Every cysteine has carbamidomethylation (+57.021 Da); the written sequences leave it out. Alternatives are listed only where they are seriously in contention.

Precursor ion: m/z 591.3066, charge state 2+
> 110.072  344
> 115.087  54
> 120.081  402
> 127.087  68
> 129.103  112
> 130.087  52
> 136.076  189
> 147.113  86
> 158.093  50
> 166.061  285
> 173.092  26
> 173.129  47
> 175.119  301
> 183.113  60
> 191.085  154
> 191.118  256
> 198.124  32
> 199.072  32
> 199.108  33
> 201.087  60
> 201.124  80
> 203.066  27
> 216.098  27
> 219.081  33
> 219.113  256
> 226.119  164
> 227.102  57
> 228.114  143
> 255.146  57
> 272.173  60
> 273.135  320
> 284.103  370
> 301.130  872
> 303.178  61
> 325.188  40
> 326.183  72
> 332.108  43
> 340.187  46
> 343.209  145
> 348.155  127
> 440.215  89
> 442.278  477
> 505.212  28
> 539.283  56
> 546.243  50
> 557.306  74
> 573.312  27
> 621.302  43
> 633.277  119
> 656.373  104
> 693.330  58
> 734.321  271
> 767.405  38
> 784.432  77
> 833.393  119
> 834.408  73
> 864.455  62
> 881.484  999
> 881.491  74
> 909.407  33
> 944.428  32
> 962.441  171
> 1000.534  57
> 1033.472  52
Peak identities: immonium H at 110.07 | immonium Y at 136.08 | y1-NH3 at 158.09 | y1 at 175.12 | internal PQ-CO at 198.12 | internal PQ at 226.12 | a2 at 273.14 | b2 at 301.13 | internal PQV at 325.19 | y3-NH3 at 326.18 | y3 at 343.21 | internal PQVD at 440.22 | y4 at 442.28 | internal PQVDV at 539.28 | y5 at 557.31 | y6 at 656.37 | y7-NH3 at 767.41 | y7 at 784.43 | y8-NH3 at 864.46 | y8 at 881.48 | y9-H2O at 1000.53
Likeliest peptide: YHPQVDVPAR - 98%
Calculated monoisotopic mass: 1180.5989 Da; Mass error: -0.2 ppm; Measured neutral mass: 1180.599 Da

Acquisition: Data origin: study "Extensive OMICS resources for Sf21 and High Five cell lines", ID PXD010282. The study's record names Spodoptera frugiperda and Trichoplusia ni. The sample: strain: Sf21; material: cells; extract: tryptic peptides, high pH reversed-phase prefractionated; method: MaxQuant Andromeda peak list, HCD FTMS. Protease used: trypsin. Charge deconvolution was applied to those fragments whose charge was readable.